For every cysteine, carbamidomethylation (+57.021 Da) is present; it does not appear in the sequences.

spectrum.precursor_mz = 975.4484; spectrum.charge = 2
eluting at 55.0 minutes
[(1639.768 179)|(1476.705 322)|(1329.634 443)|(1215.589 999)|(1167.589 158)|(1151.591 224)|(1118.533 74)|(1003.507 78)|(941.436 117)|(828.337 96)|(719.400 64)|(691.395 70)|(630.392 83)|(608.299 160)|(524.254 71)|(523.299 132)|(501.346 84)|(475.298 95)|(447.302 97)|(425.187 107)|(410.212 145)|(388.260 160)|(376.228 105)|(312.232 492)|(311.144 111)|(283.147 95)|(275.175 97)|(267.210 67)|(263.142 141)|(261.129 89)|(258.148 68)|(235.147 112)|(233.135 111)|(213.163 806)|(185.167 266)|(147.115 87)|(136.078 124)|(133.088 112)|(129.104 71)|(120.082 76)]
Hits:
- M(+15.99)LEDFM(+15.99)PIYDATVMNK | low
- M(+15.99)LEDFMPIYDATVM(+15.99)NK | very low
- MLEDFM(+15.99)PIYDATVM(+15.99)NK | very low
The site of the modification is ambiguous.
Organism: Carnobacterium maltaromaticum
Peak assignments for the first candidate: 120.082 F immonium, 136.078 Y immonium, 147.115 y1, 233.135 a2, 261.129 b2, 941.436 y8, 1151.591 y10

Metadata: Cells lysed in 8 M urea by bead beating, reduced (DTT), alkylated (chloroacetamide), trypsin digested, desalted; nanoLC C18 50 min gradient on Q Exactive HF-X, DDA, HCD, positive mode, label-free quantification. Sample details: material: bacterial cells; medium: meat simulation medium; time: exponential growth phase. Enzymatic digestion was performed using trypsin. Setup: Q Exactive HF-X, HCD.